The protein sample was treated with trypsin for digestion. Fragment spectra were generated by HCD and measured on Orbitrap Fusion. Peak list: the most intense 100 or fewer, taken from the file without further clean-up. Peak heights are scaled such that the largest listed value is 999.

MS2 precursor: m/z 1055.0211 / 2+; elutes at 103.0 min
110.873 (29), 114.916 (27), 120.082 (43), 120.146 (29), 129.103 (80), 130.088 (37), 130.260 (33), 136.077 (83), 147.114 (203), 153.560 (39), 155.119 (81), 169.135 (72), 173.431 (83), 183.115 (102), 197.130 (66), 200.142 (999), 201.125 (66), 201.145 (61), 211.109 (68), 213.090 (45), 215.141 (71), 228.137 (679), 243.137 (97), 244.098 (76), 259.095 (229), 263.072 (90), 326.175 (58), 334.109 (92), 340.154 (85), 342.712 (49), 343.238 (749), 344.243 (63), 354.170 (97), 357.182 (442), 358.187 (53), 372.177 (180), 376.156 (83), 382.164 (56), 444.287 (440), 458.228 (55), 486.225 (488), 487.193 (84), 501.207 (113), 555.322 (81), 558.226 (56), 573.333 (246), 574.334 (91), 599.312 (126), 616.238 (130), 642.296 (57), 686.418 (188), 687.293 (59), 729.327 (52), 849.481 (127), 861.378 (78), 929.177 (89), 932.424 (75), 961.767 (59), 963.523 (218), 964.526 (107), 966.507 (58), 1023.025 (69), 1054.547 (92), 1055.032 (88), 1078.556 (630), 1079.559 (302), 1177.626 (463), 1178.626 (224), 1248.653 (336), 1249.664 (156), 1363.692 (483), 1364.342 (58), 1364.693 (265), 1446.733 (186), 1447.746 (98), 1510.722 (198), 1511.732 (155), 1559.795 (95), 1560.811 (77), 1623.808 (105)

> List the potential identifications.
NIEELM[+15.9949]DAVDNYIETPVK - very strong, 99%

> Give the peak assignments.
a2 200.142, y3 343.238, b2 228.137, y9 1078.556, b4 486.225, y12 1363.692, y10 1177.626, b3 357.182, y4 444.287, y11 1248.653, y9 iso1 1079.559, y12 iso1 1364.693, y5 573.333, internal EE 259.095, y10 iso1 1178.626, y8 963.523, y1 147.114, y13 1510.722, y6 686.418, y13-CH4SO 1446.733, y11 iso1 1249.664, y13 iso1 1511.732, y7 849.481, b5 599.312, y8 iso1 964.526, y14 1623.808, y13-CH4SO iso1 1447.746, internal IE 243.137, internal M[+15.9949]DA 334.109, y5 iso1 574.334, internal M[+15.9949]D 263.072, b3-NH3 340.154, immonium Y 136.077, internal LM[+15.9949]D 376.156, y5-H2O 555.322, y1-H2O 129.103, b7 861.378, b8 932.424, internal PV-CO 169.135, internal IE-CO 215.141, prec-CH4SO++ 1023.025, b2-NH3 211.109, internal PV 197.130, y3 iso1 344.243, a2 iso1 201.145, a4 458.228, b3 iso1 358.187, b6-NH3 729.327, y1-NH3 130.088

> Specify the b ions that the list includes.
b2, b3, b4, b5, b7 and b8.

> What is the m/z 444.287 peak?
That's y4 at m/z 444.287, in other words the last 4 residues (TPVK), charge 1+.